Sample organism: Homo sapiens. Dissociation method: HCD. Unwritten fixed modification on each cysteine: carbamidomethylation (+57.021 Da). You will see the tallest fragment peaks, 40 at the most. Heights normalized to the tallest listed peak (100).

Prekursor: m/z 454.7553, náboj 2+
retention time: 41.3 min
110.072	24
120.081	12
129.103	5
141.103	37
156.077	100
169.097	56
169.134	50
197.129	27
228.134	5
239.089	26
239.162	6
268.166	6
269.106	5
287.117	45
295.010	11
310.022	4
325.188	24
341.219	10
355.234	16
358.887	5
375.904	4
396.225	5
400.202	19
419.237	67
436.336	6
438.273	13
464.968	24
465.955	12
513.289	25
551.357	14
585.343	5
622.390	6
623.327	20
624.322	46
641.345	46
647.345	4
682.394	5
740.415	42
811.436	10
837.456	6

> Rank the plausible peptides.
1) APVQLLMH (very strong, 99%)

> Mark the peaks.
  156.08 y1
  419.24 y7(2+)
  169.10 b2
  169.13 int. PV-28
  624.32 y5-17
  641.35 y5
  287.12 y2
  740.42 y6
  141.10 a2
  197.13 int. PV
  513.29 y4
  110.07 immonium H
  325.19 int. PVQ
  400.20 y3
  355.23 int. QLL
  551.36 int. PVQLL
  438.27 int. PVQL
  341.22 int. VQL
  622.39 b6
  268.17 b3
  396.23 b4
  269.11 y2-18
  682.39 int. PVQLLM
  228.13 int. VQ

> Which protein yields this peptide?
Protein Largen (PRR16, Q569H4), residues 182 to 189.

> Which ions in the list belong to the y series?
y1, y2, y3, y4, y5, y6 and y7.

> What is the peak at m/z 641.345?
For m/z 641.345, the assignment is y5: the last 5 residues (QLLMH), charge 1+.